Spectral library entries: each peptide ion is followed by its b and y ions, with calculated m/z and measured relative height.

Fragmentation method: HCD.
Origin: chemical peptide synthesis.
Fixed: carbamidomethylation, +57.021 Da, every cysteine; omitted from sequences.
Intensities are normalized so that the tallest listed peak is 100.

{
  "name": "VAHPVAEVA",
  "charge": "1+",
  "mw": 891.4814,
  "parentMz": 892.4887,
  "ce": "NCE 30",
  "mz_array": [189.123, 308.172, 389.203, 405.224, 504.293, 575.330, 585.324, 704.373, 722.383, 803.441],
  "intensity_array": [3, 100, 4, 12, 30, 25, 53, 67, 20, 36],
  "annotation": ["y(2)", "b(3)", "y(4)", "b(4)", "b(5)", "b(6)", "y(6)", "b(7)", "y(7)", "b(8)"]
}

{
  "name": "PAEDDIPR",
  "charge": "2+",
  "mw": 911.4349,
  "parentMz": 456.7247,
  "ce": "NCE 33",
  "mz_array": [169.097, 175.119, 272.172, 298.140, 385.256, 413.167, 500.283, 528.194, 615.310, 744.352, 815.389],
  "intensity_array": [34, 26, 23, 8, 38, 5, 28, 5, 26, 73, 100],
  "annotation": ["b(2)", "y(1)", "y(2)", "b(3)", "y(3)", "b(4)", "y(4)", "b(5)", "y(5)", "y(6)", "y(7)"]
}

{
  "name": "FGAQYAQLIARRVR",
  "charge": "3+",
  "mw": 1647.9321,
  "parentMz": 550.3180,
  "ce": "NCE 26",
  "mz_array": [205.097, 276.134, 404.193, 506.330, 541.849, 623.381, 687.410, 722.928, 751.439],
  "intensity_array": [45, 18, 9, 9, 64, 100, 55, 45, 82],
  "annotation": ["b(2)", "b(3)", "b(4)", "y(8)(2+)", "y(9)(2+)", "y(10)(2+)", "y(11)(2+)", "y(12)(2+)", "y(13)(2+)"]
}

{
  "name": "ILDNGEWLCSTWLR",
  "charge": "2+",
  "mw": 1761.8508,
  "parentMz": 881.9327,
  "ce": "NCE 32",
  "mz_array": [175.119, 227.175, 288.203, 342.202, 456.245, 468.242, 474.282, 513.267, 561.282, 575.330, 642.309, 662.362, 822.393, 825.391, 828.389, 935.477, 941.473, 1121.556, 1250.599, 1307.620, 1421.663, 1536.690, 1649.774],
  "intensity_array": [22, 25, 13, 13, 2, 3, 17, 4, 1, 15, 4, 36, 95, 1, 5, 83, 2, 100, 21, 34, 21, 46, 5],
  "annotation": ["y(1)", "b(2)", "y(2)", "b(3)", "b(4)", "y(7)(2+)", "y(3)", "b(5)", "y(8)(2+)", "y(4)", "b(6)", "y(5)", "y(6)", "y(13)(2+)", "b(7)", "y(7)", "b(8)", "y(8)", "y(9)", "y(10)", "y(11)", "y(12)", "y(13)"]
}

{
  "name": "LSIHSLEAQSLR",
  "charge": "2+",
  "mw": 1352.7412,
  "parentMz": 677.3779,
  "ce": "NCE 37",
  "mz_array": [175.119, 201.123, 288.203, 375.235, 451.266, 503.294, 520.778, 538.298, 574.331, 620.836, 703.373, 780.425, 816.457, 903.489, 1040.548, 1240.664],
  "intensity_array": [15, 14, 3, 4, 6, 4, 21, 5, 25, 2, 23, 2, 36, 100, 33, 2],
  "annotation": ["y(1)", "b(2)", "y(2)", "y(3)", "b(4)", "y(4)", "y(9)(2+)", "b(5)", "y(5)", "y(11)(2+)", "y(6)", "b(7)", "y(7)", "y(8)", "y(9)", "y(11)"]
}

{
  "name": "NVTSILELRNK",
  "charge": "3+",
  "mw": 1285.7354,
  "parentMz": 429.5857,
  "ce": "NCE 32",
  "mz_array": [147.113, 214.119, 261.156, 265.674, 330.195, 386.737, 417.257, 443.279, 486.795, 530.341, 537.319, 659.383, 772.468, 885.552, 972.584],
  "intensity_array": [8, 13, 3, 11, 7, 39, 14, 21, 24, 47, 33, 67, 100, 22, 7],
  "annotation": ["y(1)", "b(2)", "y(2)", "y(4)(2+)", "y(5)(2+)", "y(6)(2+)", "y(3)", "y(7)(2+)", "y(8)(2+)", "y(4)", "y(9)(2+)", "y(5)", "y(6)", "y(7)", "y(8)"]
}

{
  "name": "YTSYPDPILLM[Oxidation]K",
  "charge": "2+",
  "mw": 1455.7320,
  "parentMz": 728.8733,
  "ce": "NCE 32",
  "mz_array": [147.113, 265.118, 294.148, 352.150, 365.730, 407.232, 471.770, 515.214, 520.316, 553.302, 633.400, 730.453, 845.480, 942.533, 1105.596, 1192.628, 1293.676],
  "intensity_array": [8, 71, 32, 17, 12, 34, 29, 2, 40, 8, 3, 100, 12, 97, 9, 17, 3],
  "annotation": ["y(1)", "b(2)", "y(2)", "b(3)", "y(6)(2+)", "y(3)", "y(8)(2+)", "b(4)", "y(4)", "y(9)(2+)", "y(5)", "y(6)", "y(7)", "y(8)", "y(9)", "y(10)", "y(11)"]
}

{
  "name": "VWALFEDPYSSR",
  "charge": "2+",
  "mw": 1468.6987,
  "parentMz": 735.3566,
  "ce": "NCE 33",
  "mz_array": [175.119, 262.151, 286.155, 349.183, 357.192, 470.276, 609.299, 617.345, 724.326, 853.369, 1000.437, 1113.521, 1184.558, 1370.638],
  "intensity_array": [3, 2, 49, 3, 43, 3, 100, 1, 14, 21, 46, 30, 52, 1],
  "annotation": ["y(1)", "y(2)", "b(2)", "y(3)", "b(3)", "b(4)", "y(5)", "b(5)", "y(6)", "y(7)", "y(8)", "y(9)", "y(10)", "y(11)"]
}

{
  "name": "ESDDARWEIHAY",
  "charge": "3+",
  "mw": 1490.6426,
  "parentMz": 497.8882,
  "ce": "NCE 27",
  "mz_array": [182.081, 217.082, 253.118, 390.177, 409.695, 487.746, 503.261, 523.264, 580.778, 620.273, 632.304, 638.291, 681.807, 818.383],
  "intensity_array": [36, 5, 17, 20, 4, 38, 23, 95, 77, 4, 15, 100, 41, 12],
  "annotation": ["y(1)", "b(2)", "y(2)", "y(3)", "y(6)(2+)", "y(7)(2+)", "y(4)", "y(8)(2+)", "y(9)(2+)", "b(10)(2+)", "y(5)", "y(10)(2+)", "y(11)(2+)", "y(6)"]
}

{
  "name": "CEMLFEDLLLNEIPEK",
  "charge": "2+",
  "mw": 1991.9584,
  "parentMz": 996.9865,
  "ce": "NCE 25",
  "mz_array": [147.113, 276.155, 290.081, 373.208, 421.121, 486.292, 534.205, 615.335, 681.273, 729.378, 730.388, 810.316, 842.462, 925.343, 955.546, 1038.427, 1068.630, 1151.511, 1183.657, 1264.595, 1312.699, 1378.638, 1459.768, 1507.681, 1572.852, 1620.765, 1703.892],
  "intensity_array": [4, 2, 29, 100, 49, 12, 21, 5, 10, 21, 2, 5, 24, 8, 15, 11, 8, 13, 19, 8, 32, 2, 45, 13, 16, 9, 10],
  "annotation": ["y(1)", "y(2)", "b(2)", "y(3)", "b(3)", "y(4)", "b(4)", "y(5)", "b(5)", "y(6)", "y(12)(2+)", "b(6)", "y(7)", "b(7)", "y(8)", "b(8)", "y(9)", "b(9)", "y(10)", "b(10)", "y(11)", "b(11)", "y(12)", "b(12)", "y(13)", "b(13)", "y(14)"]
}

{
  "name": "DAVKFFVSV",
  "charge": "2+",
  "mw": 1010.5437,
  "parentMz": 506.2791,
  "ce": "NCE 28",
  "mz_array": [118.086, 187.071, 205.118, 286.140, 304.187, 414.235, 447.740, 561.303, 598.324, 708.372, 726.419, 807.440, 825.487, 894.472],
  "intensity_array": [35, 18, 100, 7, 2, 3, 3, 11, 1, 43, 15, 37, 14, 12],
  "annotation": ["y(1)", "b(2)", "y(2)", "b(3)", "y(3)", "b(4)", "b(8)(2+)", "b(5)", "y(5)", "b(6)", "y(6)", "b(7)", "y(7)", "b(8)"]
}

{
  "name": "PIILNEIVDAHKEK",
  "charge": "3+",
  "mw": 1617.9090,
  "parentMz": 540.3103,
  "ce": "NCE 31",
  "mz_array": [147.113, 211.144, 271.158, 276.155, 306.677, 324.228, 364.190, 404.250, 413.725, 437.312, 470.267, 534.788, 541.309, 591.809, 612.346, 648.351, 680.398, 704.893, 727.373, 761.435, 793.482, 826.442, 939.526, 1068.568, 1182.611, 1295.695],
  "intensity_array": [11, 72, 2, 9, 11, 33, 11, 12, 16, 13, 27, 6, 21, 36, 31, 50, 62, 78, 74, 19, 13, 100, 28, 14, 24, 9],
  "annotation": ["y(1)", "b(2)", "y(4)(2+)", "y(2)", "y(5)(2+)", "b(3)", "y(6)(2+)", "y(3)", "y(7)(2+)", "b(4)", "y(8)(2+)", "y(9)(2+)", "y(4)", "y(10)(2+)", "y(5)", "y(11)(2+)", "b(6)", "y(12)(2+)", "y(6)", "y(13)(2+)", "b(7)", "y(7)", "y(8)", "y(9)", "y(10)", "y(11)"]
}